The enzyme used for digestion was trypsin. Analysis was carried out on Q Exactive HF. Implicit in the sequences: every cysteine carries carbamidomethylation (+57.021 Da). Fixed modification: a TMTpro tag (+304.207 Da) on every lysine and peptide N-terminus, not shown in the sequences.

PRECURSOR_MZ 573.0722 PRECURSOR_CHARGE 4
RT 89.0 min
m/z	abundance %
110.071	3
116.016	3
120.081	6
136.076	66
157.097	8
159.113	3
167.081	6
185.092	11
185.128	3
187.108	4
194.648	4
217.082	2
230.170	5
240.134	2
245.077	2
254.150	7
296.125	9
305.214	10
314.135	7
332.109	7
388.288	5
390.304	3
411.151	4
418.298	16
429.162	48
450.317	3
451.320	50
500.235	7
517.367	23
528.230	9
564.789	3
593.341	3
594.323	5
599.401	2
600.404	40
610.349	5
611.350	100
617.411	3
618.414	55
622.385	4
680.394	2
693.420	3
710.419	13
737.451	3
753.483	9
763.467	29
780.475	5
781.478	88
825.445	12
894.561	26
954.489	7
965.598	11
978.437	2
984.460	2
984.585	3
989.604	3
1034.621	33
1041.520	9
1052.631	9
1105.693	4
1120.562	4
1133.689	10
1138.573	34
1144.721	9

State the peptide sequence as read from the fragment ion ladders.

The precursor at m/z 573.0722 with charge 4+ has a neutral mass of 2288.260 Da.

In the y series, reading runs from the C-terminus and begins at water plus a proton (19.018):
y1 451.320: +432.302 = K(+304.21)
y2 611.350: +160.030 = C(+57.02)
y3 710.419: +99.069 = V
y4 825.445: +115.026 = D
y5 954.489: +129.044 = E
y6 1041.520: +87.031 = S
y7 1138.573: +97.053 = P
Last y -> MH+ (whole peptide): 1150.69 = a stretch that the mass alone does not identify

b ladder, read from the N-terminal end, beginning with a proton (1.007):
b1 418.298: +417.291 = L/I with the terminal +304.21
b2 517.367: +99.069 = V
b3 618.414: +101.047 = T
b4 781.478: +163.064 = Y
b5 894.561: +113.083 = L/I
b6 965.598: +71.037 = A
b7 1052.631: +87.033 = S

Joining the ladders at b 1052.631 and y 1138.573: 99.07 = V

Assigned peptide LVTYLASVPSEDVCK, theoretical mass 2288.258 Da. Caveat: nothing in these steps tells L from I.

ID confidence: 99%
Assigned peaks: 451.320 = y1; 611.350 = y2; 710.419 = y3; 825.445 = y4; 954.489 = y5; 1041.520 = y6; 1138.573 = y7; 418.298 = b1; 517.367 = b2; 618.414 = b3; 781.478 = b4; 894.561 = b5; 965.598 = b6; 1052.631 = b7; 593.341 = y2-18; 594.323 = y2-17; 1120.562 = y7-18; 600.404 = b3-18; 763.467 = b4-18; 1034.621 = b7-18; 1133.689 = b8-18; 390.304 = a1; 753.483 = a4; 157.097 = internal PS-28; 159.113 = internal SV-28; 167.081 = internal PS-18; 185.092 = internal PS; 185.128 = internal LA; 187.108 = internal SV; 217.082 = internal SE; 245.077 = internal ED; 296.125 = internal PSE-18; 314.135 = internal PSE; 332.109 = internal SED; 429.162 = internal PSED; 528.230 = internal PSEDV; 136.076 = imm. Y; 305.214 = tag ion